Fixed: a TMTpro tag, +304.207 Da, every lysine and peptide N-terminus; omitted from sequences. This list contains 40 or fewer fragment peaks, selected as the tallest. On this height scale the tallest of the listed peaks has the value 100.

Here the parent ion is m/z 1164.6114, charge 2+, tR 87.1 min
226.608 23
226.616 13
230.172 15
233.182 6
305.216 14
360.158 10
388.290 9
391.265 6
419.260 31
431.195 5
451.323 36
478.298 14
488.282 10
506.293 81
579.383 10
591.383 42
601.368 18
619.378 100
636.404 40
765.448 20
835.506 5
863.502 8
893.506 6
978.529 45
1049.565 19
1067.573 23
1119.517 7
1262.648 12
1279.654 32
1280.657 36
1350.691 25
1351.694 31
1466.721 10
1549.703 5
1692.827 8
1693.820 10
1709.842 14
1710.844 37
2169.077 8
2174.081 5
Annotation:
y1: 451.323
y2: 579.383
y3: 636.404
y4: 765.448
y5: 893.506
y7: 1067.573
y9: 1279.654
y10: 1350.691
y13: 1709.842
b1: 419.260
b2: 506.293
b3: 619.378
b5: 863.502
b6: 978.529
b7: 1049.565
b13: 1692.827
b2-H2O: 488.282
b3-H2O: 601.368
a1: 391.265
a2: 478.298
a3: 591.383
a5: 835.506
int. PFD: 360.158
int. PFDA: 431.195
cleaved tag: 305.216
y9 M+1: 1280.657
y10 M+1: 1351.694
b13 M+1: 1693.820
Top hit: NSLPFDAPDSSQEGQK
Probability correct: 0.99
Formula: C88[13C]14H160N22[15N]4O35
Calculated mass: 2327.1890 Da
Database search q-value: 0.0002
Protein: Hyccin 2 (Hycc2, Q8C729)
Location: 284-299
Protein's organism: Mus musculus

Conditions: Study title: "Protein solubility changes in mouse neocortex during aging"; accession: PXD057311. Sample organism: Mus musculus. The protease here was trypsin. Fragmentation by HCD; spectra measured on Orbitrap Exploris 480.